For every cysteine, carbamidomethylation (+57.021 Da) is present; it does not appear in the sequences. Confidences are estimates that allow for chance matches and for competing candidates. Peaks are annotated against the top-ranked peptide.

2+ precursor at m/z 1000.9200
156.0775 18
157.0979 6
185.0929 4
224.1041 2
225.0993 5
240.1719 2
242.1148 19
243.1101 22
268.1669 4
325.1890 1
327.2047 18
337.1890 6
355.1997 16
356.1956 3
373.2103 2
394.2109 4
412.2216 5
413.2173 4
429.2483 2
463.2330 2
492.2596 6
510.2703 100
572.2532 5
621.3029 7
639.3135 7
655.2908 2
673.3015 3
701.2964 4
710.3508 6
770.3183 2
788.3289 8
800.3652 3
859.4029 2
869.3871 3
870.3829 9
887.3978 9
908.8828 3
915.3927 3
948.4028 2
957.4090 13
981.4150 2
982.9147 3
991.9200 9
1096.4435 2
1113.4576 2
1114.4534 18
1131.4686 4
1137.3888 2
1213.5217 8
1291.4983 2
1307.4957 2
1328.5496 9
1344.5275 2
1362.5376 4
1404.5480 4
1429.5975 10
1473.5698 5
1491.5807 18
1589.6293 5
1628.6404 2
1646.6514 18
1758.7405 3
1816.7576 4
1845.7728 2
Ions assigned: 156.08 y1, 243.11 y2, 356.20 y3, 413.22 y4, 510.27 y5, 639.31 y6, 710.35 y7, 870.38 y8, 1114.45 y10, 1213.52 y11, 1328.55 y12, 1429.60 y13, 1589.63 y14, 1646.65 y15, 1816.76 y17, 908.88 y17 2+, 957.41 y18 2+, 185.09 b2, 242.11 b3, 355.20 b4, 412.22 b5, 572.25 b6, 673.30 b7, 788.33 b8, 887.40 b9, 1131.47 b11, 1291.50 b12, 1362.54 b13, 1491.58 b14, 1758.74 b17, 1845.77 b18, 225.10 y2-H2O, 492.26 y5-H2O, 621.30 y6-H2O, 981.42 y9-H2O, 1096.44 y10-H2O, 1628.64 y15-H2O, 948.40 y18-H2O 2+, 224.10 b3-H2O, 337.19 b4-H2O, 394.21 b5-H2O, 655.29 b7-H2O, 770.32 b8-H2O, 869.39 b9-H2O, 1113.46 b11-H2O, 1344.53 b13-H2O, 1473.57 b14-H2O, 157.10 a2, 327.20 a4, 859.40 a9, 991.92 parent-H2O 2+, 268.17 int(PGL), 325.19 int(PGLG)
Likeliest peptide: SPGLGCTDVDECAEPGLSH - almost certain
Mods: only the fixed ones | Precursor error: +0.1 ppm | Explained intensity: 94% | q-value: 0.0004 | Source protein: Uromodulin (UMOD, P07911) | Protein positions: 101-119 | Neutral mass: 1999.825 Da | Termini: one end was not made by the enzyme | Order not shown by the fragments: D10-E11

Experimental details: The sample under study is from Homo sapiens. Sample conditions: method: Orbitrap Fusion Lumos, chymotrypsin digest, EThcD. The proteins had been digested by chymotrypsin. Peptides were fragmented with HCD.